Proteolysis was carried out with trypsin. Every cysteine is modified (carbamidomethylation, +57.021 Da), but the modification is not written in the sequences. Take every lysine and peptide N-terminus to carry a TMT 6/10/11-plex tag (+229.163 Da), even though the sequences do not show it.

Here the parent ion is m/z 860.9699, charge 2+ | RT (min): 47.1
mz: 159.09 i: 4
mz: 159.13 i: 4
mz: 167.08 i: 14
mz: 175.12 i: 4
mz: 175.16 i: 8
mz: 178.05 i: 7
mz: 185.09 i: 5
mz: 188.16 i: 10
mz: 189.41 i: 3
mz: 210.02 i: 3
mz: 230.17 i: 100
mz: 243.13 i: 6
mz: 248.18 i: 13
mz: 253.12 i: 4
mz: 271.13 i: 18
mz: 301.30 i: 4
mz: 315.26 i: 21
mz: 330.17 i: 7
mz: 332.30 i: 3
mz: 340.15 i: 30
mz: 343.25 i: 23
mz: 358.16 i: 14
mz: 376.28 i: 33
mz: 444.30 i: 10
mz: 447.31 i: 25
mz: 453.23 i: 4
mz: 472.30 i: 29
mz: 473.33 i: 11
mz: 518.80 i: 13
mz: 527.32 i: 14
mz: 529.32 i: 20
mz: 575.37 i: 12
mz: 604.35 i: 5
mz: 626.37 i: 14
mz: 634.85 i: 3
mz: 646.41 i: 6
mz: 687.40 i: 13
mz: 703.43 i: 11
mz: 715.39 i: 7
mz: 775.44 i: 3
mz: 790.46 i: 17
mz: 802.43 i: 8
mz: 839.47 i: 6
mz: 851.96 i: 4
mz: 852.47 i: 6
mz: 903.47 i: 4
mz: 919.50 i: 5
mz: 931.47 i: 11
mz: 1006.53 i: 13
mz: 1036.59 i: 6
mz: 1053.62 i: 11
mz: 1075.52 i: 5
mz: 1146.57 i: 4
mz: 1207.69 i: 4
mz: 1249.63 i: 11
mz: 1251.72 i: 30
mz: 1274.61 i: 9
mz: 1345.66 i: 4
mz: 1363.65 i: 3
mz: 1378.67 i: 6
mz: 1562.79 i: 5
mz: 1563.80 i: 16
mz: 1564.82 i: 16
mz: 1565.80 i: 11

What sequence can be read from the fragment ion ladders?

The neutral mass is 1719.925 Da for the 2+ precursor at m/z 860.9699.

Start at 19.018 (water plus a proton) and follow the y series from the C-terminus:
y1 376.28: +357.26 = K(+229.16)
y2 447.31: +71.03 = A
y3 575.37: +128.06 = Q
y4 646.41: +71.04 = A
y5 703.43: +57.02 = G
y6 790.46: +87.03 = S
y7 919.50: +129.04 = E
y8 1006.53: +87.03 = S
y10 1249.63: +243.10 = a gap that fits D + Q, or E + N, or G + W (order open)
y11 1378.67: +129.04 = E
From the last y ion to the intact peptide (MH+): 342.26 = L/I with the terminal +229.16

Series: b; read from: N-terminus; start: a proton (1.007):
b1 343.25: +342.24 = L/I with the terminal +229.16
b2 472.30: +129.05 = E
b3 529.32: +57.02 = G
b4 715.39: +186.07 = W
b5 802.43: +87.04 = S
b6 931.47: +129.04 = E
b8 1075.52: +144.05 = a gap that fits G + S (order open)
b9 1146.57: +71.05 = A
b10 1274.61: +128.04 = Q
b11 1345.66: +71.05 = A
Delta (MH+ - H2O - last b): 357.26 = K(+229.16)

LEGWSESGAQAK matches; calculated mass 1719.920 Da. Note that the steps do not separate L from I.

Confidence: 99%
Peak assignments: y1 = 376.28, y2 = 447.31, y3 = 575.37, y4 = 646.41, y5 = 703.43, y6 = 790.46, y7 = 919.50, y8 = 1006.53, y10 = 1249.63, y11 = 1378.67, b1 = 343.25, b2 = 472.30, b3 = 529.32, b4 = 715.39, b5 = 802.43, b6 = 931.47, b8 = 1075.52, b9 = 1146.57, b10 = 1274.61, b11 = 1345.66, a1 = 315.26, a2 = 444.30, a4 = 687.40, a6 = 903.47, prec-H2O++ = 851.96, imm. W = 159.09, whole tag = 230.17, prec-H2O++ iso1 = 852.47